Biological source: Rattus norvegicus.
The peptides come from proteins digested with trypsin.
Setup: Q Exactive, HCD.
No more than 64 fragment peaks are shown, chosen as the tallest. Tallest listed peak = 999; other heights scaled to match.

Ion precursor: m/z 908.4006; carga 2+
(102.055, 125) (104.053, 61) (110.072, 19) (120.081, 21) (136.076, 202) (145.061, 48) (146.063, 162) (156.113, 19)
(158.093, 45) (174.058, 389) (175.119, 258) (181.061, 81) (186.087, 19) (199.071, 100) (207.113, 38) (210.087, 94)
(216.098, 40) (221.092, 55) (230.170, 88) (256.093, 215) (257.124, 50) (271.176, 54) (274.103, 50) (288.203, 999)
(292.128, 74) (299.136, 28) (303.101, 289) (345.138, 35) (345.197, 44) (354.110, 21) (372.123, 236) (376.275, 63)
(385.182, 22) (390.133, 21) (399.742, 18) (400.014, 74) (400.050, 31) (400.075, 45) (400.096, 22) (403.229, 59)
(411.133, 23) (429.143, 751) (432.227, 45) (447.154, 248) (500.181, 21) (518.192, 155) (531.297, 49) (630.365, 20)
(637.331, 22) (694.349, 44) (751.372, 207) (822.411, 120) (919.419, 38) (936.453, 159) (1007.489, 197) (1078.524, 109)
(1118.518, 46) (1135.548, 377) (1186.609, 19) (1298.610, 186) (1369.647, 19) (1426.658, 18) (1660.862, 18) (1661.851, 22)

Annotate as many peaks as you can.
- 175.12: y1 +R
- 288.20: y2 +L
- 403.23: y3 +D
- 637.33: y5 +SF
- 694.35: y6 +G
- 751.37: y7 +G
- 822.41: y8 +A
- 936.45: y9 +N
- 1007.49: y10 +A
- 1078.52: y11 +A
- 1135.55: y12 +G
- 1298.61: y13 +Y
- 1369.65: y14 +A
- 1426.66: y15 +G
- 174.06: b1 +[+42.0106]-M
- 303.10: b2 +E
- 390.13: b3 +S
- 447.15: b4 +G
- 518.19: b5 +A
- 158.09: y1-NH3
- 271.18: y2-NH3
- 919.42: y9-NH3
- 1118.52: y12-NH3
- 372.12: b3-H2O
- 429.14: b4-H2O
- 500.18: b5-H2O
- 146.06: a1
- 145.06: internal-SG
- 186.09: internal-AN
- 216.10: internal-SGA
- 221.09: internal-YG
- 256.09: internal-ESG-H2O
- 257.12: internal-AAN
- 274.10: internal-ESG
- 292.13: internal-GAY
- 345.14: internal-ESGA
- 102.06: E immonium
- 104.05: M immonium
- 120.08: F immonium
- 136.08: Y immonium

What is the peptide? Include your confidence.
[+42.0106]-MESGAYGAANAGGSFDLR
Est. probability: 0.99
Other contenders: none found